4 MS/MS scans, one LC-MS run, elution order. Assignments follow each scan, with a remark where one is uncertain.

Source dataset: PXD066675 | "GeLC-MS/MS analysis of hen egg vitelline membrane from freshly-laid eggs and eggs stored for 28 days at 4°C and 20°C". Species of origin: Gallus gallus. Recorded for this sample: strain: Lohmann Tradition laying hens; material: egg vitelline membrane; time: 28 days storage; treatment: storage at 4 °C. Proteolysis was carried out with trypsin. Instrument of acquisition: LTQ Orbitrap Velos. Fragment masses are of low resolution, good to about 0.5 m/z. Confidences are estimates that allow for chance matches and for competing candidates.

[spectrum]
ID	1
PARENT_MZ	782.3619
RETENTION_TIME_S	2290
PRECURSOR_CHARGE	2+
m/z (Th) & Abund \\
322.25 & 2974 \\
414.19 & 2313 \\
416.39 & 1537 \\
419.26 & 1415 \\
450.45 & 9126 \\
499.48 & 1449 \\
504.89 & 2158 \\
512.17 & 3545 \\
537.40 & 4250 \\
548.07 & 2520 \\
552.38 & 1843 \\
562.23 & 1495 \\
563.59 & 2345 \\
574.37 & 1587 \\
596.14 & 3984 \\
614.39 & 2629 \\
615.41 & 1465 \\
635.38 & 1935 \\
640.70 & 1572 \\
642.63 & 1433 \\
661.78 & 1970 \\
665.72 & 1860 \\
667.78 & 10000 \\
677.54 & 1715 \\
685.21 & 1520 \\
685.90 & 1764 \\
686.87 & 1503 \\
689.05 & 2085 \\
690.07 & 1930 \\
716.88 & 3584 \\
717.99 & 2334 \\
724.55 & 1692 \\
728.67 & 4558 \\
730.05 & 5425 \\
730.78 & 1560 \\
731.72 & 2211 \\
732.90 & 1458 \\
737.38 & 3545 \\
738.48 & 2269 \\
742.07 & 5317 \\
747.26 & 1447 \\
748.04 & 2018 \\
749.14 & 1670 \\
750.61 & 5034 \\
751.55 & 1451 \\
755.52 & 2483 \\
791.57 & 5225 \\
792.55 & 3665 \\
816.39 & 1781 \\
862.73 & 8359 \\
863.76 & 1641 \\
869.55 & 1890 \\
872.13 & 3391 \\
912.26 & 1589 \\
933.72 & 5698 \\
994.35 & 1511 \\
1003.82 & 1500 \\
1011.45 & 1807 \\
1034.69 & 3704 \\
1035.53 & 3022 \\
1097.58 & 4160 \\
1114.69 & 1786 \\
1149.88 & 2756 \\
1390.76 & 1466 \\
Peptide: QGGGDDTAANNIQFR [high]
Calculated mass: 1562.7073 Da
Precursor error: +1.2 ppm
Protein: Vitelline membrane outer layer protein 1 (VMO1, P41366)
Residues: 115-129
What each peak is:
y2	322.25
y3	450.45
y4	563.59
b7-NH3	614.39
y12 2+	661.78
y5	677.54
b9-H2O	755.52
y6	791.57
y7	862.73
y7 isotope	863.76
b10-H2O	869.55
y8	933.72
y9	1034.69
y9 isotope	1035.53
b12	1114.69
y10	1149.88

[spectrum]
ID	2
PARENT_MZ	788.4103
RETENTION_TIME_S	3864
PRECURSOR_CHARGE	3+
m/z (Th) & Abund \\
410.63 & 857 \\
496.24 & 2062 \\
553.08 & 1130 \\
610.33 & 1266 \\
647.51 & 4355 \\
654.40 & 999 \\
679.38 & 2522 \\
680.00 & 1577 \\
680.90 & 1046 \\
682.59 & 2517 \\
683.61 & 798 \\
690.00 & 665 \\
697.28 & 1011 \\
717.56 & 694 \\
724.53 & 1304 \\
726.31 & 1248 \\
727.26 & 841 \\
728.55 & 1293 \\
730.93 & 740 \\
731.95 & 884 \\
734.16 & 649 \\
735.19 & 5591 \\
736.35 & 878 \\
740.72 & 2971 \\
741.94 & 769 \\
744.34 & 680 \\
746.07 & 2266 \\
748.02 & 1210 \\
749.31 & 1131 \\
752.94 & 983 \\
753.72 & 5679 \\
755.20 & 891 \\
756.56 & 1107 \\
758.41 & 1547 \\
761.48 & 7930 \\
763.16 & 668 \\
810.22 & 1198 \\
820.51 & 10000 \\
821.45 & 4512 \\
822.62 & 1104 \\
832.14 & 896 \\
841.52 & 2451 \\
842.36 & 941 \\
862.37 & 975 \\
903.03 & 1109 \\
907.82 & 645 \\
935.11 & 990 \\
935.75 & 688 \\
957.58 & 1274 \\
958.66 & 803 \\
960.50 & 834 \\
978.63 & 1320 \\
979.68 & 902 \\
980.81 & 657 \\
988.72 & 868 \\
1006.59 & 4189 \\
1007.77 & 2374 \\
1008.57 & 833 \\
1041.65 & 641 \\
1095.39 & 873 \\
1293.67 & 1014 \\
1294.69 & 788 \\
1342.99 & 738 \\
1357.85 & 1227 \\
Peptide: ERLPWPQVPGVM[Oxidation]HPLNPSHR [fairly high]
Calculated mass: 2362.2117 Da
Precursor error: -1.1 ppm
Protein: Ovocalyxin-32 (OCX32, C7G540)
Residues: 24-43
What each peak is:
y4 or b4	496.24
y5	610.33
a5	654.40
y12 2+	679.38
b5	682.59
b5 isotope	683.61
b6-H2O	761.48
y7	820.51
y7 isotope	821.45
y15 2+	841.52
y8	957.58
y8 isotope	958.66
a8	978.63
b8	1006.59
b8 isotope	1007.77
b19 2+	1095.39
y12	1357.85

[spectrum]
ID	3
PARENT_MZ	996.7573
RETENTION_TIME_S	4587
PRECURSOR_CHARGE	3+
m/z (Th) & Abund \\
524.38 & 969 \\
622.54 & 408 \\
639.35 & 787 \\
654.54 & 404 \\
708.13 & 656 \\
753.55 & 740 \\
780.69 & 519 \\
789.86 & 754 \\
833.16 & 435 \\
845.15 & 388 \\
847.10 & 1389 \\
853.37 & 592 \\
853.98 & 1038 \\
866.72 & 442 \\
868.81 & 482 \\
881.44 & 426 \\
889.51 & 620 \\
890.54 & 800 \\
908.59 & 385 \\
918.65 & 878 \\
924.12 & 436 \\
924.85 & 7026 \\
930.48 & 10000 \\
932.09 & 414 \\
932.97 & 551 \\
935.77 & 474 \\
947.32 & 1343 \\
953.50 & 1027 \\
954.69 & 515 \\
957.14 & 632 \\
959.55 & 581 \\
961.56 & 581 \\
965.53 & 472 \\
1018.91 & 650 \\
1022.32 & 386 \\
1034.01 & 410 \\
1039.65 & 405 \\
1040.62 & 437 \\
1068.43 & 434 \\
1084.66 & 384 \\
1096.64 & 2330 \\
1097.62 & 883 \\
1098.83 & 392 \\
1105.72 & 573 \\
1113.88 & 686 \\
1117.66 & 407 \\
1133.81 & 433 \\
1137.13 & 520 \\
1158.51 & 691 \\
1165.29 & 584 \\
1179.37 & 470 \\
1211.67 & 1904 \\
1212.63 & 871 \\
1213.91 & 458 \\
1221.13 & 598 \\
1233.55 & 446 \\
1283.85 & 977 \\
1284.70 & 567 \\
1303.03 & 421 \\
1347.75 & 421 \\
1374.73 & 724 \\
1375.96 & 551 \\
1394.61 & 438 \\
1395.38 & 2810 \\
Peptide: LSPSFQGHVC[Carbamidomethyl]GLC[Carbamidomethyl]GNYDGN[Deamidated]GNNDFTTR [medium] / LSPSFQGHVC[Carbamidomethyl]GLC[Carbamidomethyl]GNYDGNGN[Deamidated]NDFTTR [very low] / LSPSFQGHVC[Carbamidomethyl]GLC[Carbamidomethyl]GNYDGNGNN[Deamidated]DFTTR [very low]
Protein: VWFD domain-containing protein (MUC5ACL, A0A8V0ZTK4)
Residues: 974-1000
What each peak is under the best match:
y4	524.38
y5	639.35
y6	753.55
b16 2+	889.51
y8	924.85
y25 3+	930.48
b17 2+	947.32
b9	953.50
b9 isotope	954.69
y9	1039.65
y10	1096.64
y10 isotope	1097.62
y21 2+	1165.29
y11	1211.67
y11 isotope	1212.63
b12	1283.85
b12 isotope	1284.70
y12	1374.73

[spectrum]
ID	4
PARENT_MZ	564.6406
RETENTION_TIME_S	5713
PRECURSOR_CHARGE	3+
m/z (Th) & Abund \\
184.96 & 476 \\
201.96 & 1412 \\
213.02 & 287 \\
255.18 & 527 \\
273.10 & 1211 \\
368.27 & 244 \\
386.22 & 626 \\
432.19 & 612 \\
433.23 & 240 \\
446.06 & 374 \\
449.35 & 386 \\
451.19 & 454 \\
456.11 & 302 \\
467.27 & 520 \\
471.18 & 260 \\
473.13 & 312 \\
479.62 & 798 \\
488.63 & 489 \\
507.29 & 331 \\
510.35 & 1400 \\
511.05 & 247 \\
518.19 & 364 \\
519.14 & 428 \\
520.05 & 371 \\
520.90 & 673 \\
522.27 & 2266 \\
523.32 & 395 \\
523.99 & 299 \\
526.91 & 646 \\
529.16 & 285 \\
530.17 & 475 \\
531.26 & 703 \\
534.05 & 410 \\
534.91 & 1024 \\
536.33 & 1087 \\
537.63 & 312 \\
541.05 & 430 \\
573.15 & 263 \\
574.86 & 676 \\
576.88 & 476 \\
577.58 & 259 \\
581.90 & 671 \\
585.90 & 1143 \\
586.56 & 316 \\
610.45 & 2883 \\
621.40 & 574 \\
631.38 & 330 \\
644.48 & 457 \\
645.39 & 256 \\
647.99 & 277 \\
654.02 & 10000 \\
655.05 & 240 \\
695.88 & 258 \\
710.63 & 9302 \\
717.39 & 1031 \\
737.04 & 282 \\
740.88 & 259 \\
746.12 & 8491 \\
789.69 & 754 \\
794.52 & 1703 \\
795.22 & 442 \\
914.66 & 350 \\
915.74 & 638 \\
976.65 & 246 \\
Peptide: NSALSAEERLVFSLR [high]
Calculated mass: 1690.9002 Da
Precursor error: -0.2 ppm
Protein: Zona pellucida sperm-binding protein 3 (ZP3, P79762)
Residues: 173-187
What each peak is:
b2	201.96
b3	273.10
b4	386.22
b5	473.13
y8 2+	510.35
y4	522.27
y4 isotope	523.32
b10 2+	536.33
y9 2+	574.86
b11 2+	585.90
y10 2+	610.45
y5	621.40
y11 2+	654.02
y12 2+	710.63
y6-NH3	717.39
y13 2+	746.12